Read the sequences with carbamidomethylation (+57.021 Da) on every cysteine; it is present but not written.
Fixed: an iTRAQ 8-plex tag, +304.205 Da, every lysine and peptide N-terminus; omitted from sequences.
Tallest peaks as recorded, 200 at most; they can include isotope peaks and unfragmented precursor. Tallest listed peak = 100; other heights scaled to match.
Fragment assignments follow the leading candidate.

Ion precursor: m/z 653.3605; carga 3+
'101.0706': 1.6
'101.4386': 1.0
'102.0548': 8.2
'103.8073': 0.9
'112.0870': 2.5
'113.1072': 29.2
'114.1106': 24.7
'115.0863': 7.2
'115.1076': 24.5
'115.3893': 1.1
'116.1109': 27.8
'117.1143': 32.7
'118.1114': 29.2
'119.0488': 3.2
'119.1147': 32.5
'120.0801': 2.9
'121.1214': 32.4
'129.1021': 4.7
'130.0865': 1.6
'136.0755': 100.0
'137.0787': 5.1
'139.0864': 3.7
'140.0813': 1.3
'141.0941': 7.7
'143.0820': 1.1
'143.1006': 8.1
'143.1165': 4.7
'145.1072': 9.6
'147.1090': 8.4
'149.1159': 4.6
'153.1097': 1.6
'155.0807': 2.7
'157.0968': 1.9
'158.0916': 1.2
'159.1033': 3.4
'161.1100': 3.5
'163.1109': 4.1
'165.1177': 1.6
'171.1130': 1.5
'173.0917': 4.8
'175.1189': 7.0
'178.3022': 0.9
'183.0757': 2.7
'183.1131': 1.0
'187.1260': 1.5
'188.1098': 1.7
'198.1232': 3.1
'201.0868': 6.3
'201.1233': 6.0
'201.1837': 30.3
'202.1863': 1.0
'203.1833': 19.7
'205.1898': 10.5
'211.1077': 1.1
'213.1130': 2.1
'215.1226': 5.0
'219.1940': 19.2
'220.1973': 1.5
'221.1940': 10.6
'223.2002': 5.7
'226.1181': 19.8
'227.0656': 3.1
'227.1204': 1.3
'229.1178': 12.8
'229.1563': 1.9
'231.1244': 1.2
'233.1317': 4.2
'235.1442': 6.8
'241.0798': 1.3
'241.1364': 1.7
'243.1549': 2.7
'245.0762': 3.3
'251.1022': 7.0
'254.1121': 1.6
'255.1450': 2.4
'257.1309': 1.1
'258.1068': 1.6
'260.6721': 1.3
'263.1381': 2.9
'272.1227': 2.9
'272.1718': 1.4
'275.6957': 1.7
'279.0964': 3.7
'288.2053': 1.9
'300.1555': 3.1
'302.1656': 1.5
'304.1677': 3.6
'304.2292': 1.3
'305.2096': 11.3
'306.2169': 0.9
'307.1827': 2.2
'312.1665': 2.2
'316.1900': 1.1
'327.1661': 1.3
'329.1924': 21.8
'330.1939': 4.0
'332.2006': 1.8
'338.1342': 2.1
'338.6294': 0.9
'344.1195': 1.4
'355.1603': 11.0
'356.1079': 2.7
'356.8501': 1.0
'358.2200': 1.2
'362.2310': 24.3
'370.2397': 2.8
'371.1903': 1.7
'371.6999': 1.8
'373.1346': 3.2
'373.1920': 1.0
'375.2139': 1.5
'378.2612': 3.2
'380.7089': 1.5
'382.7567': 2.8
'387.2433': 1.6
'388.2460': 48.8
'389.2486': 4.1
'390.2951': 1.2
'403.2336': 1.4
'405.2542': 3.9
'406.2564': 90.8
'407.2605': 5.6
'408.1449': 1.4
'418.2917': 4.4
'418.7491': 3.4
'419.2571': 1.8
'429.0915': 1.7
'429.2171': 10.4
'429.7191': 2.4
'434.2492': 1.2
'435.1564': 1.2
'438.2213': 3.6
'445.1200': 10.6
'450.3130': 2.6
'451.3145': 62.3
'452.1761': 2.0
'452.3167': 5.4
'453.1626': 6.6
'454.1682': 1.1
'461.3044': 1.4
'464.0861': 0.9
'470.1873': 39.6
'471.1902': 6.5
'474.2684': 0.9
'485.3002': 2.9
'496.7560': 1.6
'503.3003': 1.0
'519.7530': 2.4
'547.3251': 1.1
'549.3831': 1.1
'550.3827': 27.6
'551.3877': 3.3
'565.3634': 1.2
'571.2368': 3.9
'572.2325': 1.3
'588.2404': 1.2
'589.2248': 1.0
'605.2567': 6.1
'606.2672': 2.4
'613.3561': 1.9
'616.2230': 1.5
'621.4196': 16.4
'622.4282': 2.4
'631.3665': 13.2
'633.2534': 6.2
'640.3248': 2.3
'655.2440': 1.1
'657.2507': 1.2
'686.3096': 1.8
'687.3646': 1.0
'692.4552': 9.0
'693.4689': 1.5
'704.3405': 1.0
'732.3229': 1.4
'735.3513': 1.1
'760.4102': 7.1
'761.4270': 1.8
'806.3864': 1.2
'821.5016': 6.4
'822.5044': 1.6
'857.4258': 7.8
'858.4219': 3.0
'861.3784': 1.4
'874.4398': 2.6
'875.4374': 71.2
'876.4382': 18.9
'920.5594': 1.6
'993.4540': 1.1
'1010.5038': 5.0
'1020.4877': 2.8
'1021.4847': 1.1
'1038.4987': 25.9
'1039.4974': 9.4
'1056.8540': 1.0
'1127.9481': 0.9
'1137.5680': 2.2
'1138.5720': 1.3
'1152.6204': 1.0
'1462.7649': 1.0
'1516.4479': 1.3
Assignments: 451.3145: y1 +K, 550.3827: y2 +V, 275.6957: y2²⁺, 621.4196: y3 +A, 692.4552: y4 +A, 821.5016: y5 +E, 920.5594: y6 +V, 406.2564: b1 +T, 631.3665: b3 +PQ, 760.4102: b4 +E, 875.4374: b5 +D, 1038.4987: b6 +Y, 1137.5680: b7 +V, 485.3002: b2-H2O, 613.3561: b3-H2O, 857.4258: b5-H2O, 1020.4877: b6-H2O, 378.2612: a1, 1010.5038: a6, 115.0863: internal AA-CO, 143.0820: internal AA, 143.1165: internal AV-CO, 171.1130: internal AV, 173.0917: internal EA-CO, 183.0757: internal EA-H2O, 198.1232: internal PQ-CO, 201.0868: internal EA, 201.1233: internal VE-CO, 211.1077: internal VE-H2O, 226.1181: internal PQ, 227.0656: internal ED-H2O, 229.1178: internal VE, 235.1442: internal YV-CO, 245.0762: internal ED, 251.1022: internal DY-CO, 254.1121: internal EAA-H2O, 258.1068: internal QE, 263.1381: internal YV, 272.1227: internal EAA, 279.0964: internal DY, 300.1555: internal VEA, 355.1603: internal PQE, 371.1903: internal VEAA, 373.1346: internal QED, 470.1873: internal PQED, 633.2534: internal PQEDY, 732.3229: internal PQEDYV, 101.0706: Q immonium, 102.0548: E immonium, 136.0755: Y immonium, 305.2096: cleaved tag, 113.1072: reporter, 114.1106: reporter, 115.1076: reporter, 116.1109: reporter, 117.1143: reporter, 118.1114: reporter, 119.1147: reporter, 121.1214: reporter, 137.0787: Y immonium+i, 227.1204: internal PQ+i, 306.2169: cleaved tag+i, 407.2605: b1+i, 452.3167: y1+i, 471.1902: internal PQED+i, 551.3877: y2+i, 622.4282: y3+i, 693.4689: y4+i, 822.5044: y5+i, 858.4219: b5-H2O+i, 876.4382: b5+i, 1021.4847: b6-H2O+i, 1039.4974: b6+i, 1138.5720: b7+i
Best candidate: TPQEDYVEAAVK
Confidence in the match: 99%
Also possible: none
Calculated mass: 1957.0618 Da
Error: -1.1 ppm
Matched intensity: 67%
Bond coverage: 10 of 11
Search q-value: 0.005
Protein: RNA helicase (Dhx38, D4A321)
Protein positions: 719-730

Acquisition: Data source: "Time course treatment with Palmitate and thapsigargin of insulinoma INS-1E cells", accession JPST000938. Sample: Rattus rattus. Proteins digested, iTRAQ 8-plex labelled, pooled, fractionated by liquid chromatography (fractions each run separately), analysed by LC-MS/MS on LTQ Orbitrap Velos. Recorded for this sample: material: INS-1E insulinoma cells; strain: INS-1E. Digested with trypsin. Recorded with HCD fragmentation (instrument: LTQ Orbitrap Velos).